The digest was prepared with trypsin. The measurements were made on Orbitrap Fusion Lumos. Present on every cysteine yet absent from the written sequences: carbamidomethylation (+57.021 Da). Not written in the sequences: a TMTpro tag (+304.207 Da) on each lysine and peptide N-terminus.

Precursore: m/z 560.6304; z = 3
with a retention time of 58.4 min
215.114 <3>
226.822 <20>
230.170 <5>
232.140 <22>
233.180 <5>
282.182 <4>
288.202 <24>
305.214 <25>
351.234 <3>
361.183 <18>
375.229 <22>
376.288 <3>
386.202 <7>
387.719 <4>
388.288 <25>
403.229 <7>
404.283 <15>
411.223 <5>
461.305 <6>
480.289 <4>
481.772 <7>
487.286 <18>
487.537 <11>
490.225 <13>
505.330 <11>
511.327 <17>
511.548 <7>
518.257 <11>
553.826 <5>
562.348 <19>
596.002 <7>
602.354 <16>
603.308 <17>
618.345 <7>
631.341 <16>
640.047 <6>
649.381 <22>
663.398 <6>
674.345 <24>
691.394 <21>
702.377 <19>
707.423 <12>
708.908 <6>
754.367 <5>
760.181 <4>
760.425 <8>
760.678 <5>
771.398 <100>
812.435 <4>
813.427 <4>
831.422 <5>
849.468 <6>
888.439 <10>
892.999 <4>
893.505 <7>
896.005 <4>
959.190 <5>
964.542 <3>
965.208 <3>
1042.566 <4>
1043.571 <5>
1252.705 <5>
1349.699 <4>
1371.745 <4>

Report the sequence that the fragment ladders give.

Taking the precursor at m/z 560.6304 with its charge of 3+, we get a neutral mass of 1678.869 Da.

Beginning at water plus a proton (19.018), read the y ions from the C-terminus:
y2 288.202: +269.184 = a gap (could be L/I + R, in either order)
y3 403.229: +115.027 = D
y4 518.257: +115.028 = D
y5 631.341: +113.084 = L/I
y6 702.377: +71.036 = A
y7 831.422: +129.045 = E
y8 888.439: +57.017 = G
Difference between MH+ and the last y ion: 791.44 = unidentified residues

The b series goes from the N-terminus, and its starting value is a proton (1.007):
b1 404.283: +403.276 = V with the terminal +304.21
b2 505.330: +101.047 = T
b3 562.348: +57.018 = G
b4 691.394: +129.046 = E
b6 849.468: +158.074 = a gap (could be A + S, or G + T, in either order)

From b 691.394, y 888.439 and the neutral mass: 101.05 = T

What the steps support is VTGETGEALDD<gap 269.184>; they leave the rest open. Each L may be isoleucine.

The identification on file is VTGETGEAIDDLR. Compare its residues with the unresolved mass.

LR accounts for the 269.184 gap (calc. 269.185).
The peptide's calculated mass is 1678.870 Da.

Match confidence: 0.99
Fragment ions: 305.214 -> cleaved tag, 288.202 -> y2, 691.394 -> b4, 702.377 -> y6, 562.348 -> b3, 631.341 -> y5, 404.283 -> b1, 518.257 -> y4, 505.330 -> b2, 888.439 -> y8, 386.202 -> y3-NH3, 403.229 -> y3, 663.398 -> a4, 849.468 -> b6, 831.422 -> y7, 376.288 -> a1